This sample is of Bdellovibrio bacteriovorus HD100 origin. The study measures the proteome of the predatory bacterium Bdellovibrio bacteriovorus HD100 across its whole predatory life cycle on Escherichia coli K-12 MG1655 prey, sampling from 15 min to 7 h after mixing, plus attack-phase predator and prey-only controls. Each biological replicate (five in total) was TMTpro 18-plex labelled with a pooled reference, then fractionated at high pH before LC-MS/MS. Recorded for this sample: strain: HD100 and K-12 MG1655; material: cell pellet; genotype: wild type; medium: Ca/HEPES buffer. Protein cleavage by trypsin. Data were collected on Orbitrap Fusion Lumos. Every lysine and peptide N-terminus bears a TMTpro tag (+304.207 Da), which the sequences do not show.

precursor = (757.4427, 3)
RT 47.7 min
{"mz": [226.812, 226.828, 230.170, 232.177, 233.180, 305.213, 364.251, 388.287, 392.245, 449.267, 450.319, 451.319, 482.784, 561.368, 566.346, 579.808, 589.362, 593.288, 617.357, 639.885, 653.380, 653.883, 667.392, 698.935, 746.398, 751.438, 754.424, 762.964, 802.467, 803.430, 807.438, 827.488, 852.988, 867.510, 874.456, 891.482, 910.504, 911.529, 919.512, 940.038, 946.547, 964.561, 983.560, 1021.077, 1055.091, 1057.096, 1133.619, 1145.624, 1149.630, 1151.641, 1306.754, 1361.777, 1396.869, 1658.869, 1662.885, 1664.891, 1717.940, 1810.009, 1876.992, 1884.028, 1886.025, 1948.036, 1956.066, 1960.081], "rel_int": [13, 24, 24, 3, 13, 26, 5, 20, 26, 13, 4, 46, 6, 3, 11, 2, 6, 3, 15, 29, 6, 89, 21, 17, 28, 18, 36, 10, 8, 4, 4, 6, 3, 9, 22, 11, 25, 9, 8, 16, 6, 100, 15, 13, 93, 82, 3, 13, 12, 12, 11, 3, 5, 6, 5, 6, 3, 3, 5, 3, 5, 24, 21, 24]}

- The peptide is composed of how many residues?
  13 residues long.

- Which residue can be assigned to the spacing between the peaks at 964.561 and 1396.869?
  The step is 432.308; lysine (K) with a TMTpro tag has residue mass 432.302 and matches it.

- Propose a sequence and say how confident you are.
  SGPAEQKPLSTDK
How sure: very high

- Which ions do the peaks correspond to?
  305.213  cleaved tag
364.251  a1
392.245  b1
449.267  b2
451.319  y1
482.784  y6++
561.368  int(QK)
566.346  y2
589.362  a4
617.357  b4
653.883  b7++
667.392  y3
698.935  y7++
746.398  b5
751.438  parent-H2O+++
754.424  y4
762.964  y8++
802.467  b10++
827.488  y9++
852.988  b11++
867.510  y5
874.456  b6
910.504  b12++
911.529  y11++
940.038  y12++
946.547  y6-H2O
964.561  y6
1306.754  b7
1396.869  y7

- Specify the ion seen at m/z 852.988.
  The identity of the m/z 852.988 peak is b11++: the first 11 residues (SGPAEQKPLST), charge 2+.

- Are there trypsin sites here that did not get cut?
  Zero.